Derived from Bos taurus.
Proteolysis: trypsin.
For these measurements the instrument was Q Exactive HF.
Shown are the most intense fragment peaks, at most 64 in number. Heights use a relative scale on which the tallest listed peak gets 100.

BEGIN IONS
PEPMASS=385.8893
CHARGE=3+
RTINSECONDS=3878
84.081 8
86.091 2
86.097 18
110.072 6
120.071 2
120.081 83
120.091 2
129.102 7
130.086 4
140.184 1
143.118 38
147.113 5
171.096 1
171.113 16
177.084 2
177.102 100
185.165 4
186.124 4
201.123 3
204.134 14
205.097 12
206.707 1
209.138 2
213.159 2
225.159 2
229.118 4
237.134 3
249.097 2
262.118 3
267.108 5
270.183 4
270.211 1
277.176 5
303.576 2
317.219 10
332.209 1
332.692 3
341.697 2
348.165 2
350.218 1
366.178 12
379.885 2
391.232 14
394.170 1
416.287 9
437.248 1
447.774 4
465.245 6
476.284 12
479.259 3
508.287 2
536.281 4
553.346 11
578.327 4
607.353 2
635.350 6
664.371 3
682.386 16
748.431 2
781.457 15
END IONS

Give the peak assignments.
| m/z | ion |
|---|---|
| 147.113 | y1 |
| 204.134 | y2 |
| 317.219 | y3 |
| 416.287 | y4 |
| 553.346 | y5 |
| 277.176 | y5++ |
| 682.386 | y6 |
| 341.697 | y6++ |
| 781.457 | y7 |
| 391.232 | y7++ |
| 447.774 | y8++ |
| 476.284 | y9++ |
| 205.097 | b2 |
| 262.118 | b3 |
| 129.102 | y1-H2O |
| 130.086 | y1-NH3 |
| 186.124 | y2-H2O |
| 664.371 | y6-H2O |
| 332.692 | y6-H2O++ |
| 177.102 | a2 |
| 379.885 | p-H2O+++ |
| 578.327 | p++ |
| 143.118 | internal GL-CO |
| 171.113 | internal GL |
| 185.165 | internal LV-CO |
| 201.123 | internal VE-CO |
| 209.138 | internal HV-CO |
| 213.159 | internal LV |
| 229.118 | internal VE |
| 237.134 | internal HV |
| 249.097 | internal EH-H2O |
| 267.108 | internal EH |
| 270.183 | internal GLV |
| 348.165 | internal VEH-H2O |
| 350.218 | internal HVL |
| 366.178 | internal VEH |
| 465.245 | internal VEHV |
| 479.259 | internal LVEH |
| 84.081 | Imm-K-NH3 |
| 86.097 | Imm-L/I |
| 110.072 | Imm-H |
| 120.081 | Imm-F |

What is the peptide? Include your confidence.
1. GFGLVEHVLGK: confident, 99%

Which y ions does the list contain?
y1, y2, y3, y4, y5, y6, y7, y8 and y9.

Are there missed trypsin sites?
Count: 0.

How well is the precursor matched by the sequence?
The m/z calculates to 385.8889, so the error is +1.1 ppm.